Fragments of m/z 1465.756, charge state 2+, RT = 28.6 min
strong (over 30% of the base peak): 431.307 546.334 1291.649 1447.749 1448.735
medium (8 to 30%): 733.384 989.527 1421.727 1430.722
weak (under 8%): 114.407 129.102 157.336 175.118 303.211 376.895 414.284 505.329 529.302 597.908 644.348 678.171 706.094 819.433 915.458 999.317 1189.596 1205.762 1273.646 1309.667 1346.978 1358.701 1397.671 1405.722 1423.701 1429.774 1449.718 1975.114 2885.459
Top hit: FYLKMKGDYYRYLAEVATGDDKKR (fairly high, 90%)
Monoisotopic mass: 2929.4796 Da | From protein: 14-3-3 protein sigma (SFN, P31947)
Fragment matches:
y(1)	175.118
y(2)	303.211
y(3)-NH3	414.284
y(3)	431.307
y(4)-NH3	529.302
y(4)	546.334
y(13)++	733.384
y(7)	819.433
y(9)	989.527
y(11)	1189.596
y(13)-H2O	1447.749
y(13)-NH3	1448.735

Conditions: Sample species: Homo sapiens. The peptide ions were fragmented by HCD.